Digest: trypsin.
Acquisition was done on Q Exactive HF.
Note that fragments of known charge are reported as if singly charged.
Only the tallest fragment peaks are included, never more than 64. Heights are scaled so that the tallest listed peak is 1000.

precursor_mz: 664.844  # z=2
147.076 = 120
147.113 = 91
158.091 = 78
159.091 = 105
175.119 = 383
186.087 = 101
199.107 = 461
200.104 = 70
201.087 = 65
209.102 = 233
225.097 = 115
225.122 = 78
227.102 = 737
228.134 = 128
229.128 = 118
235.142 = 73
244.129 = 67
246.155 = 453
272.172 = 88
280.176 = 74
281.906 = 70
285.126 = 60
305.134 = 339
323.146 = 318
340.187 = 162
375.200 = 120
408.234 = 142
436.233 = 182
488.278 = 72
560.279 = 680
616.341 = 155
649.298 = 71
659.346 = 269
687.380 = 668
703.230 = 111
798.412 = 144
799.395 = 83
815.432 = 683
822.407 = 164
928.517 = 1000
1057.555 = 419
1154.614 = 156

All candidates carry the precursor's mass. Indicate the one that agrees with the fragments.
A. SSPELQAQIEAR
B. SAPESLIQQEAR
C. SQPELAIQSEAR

The answer is SSPELQAQIEAR, option A.

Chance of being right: 99%
Annotation: {"a2+": 147.076, "y1-NH3+": 158.091, "y1+": 175.119, "int(PE-CO)": 199.107, "int(QA)": 200.104, "int(EA)": 201.087, "int(PE)": 227.102, "y2-NH3+": 229.128, "a3+": 244.129, "y2+": 246.155, "int(PEL)": 340.187, "y3+": 375.200, "y4+": 488.278, "y5+": 616.341, "y6+": 687.380, "y7-NH3+": 798.412, "y7+": 815.432, "y8+": 928.517, "y9+": 1057.555, "y10+": 1154.614}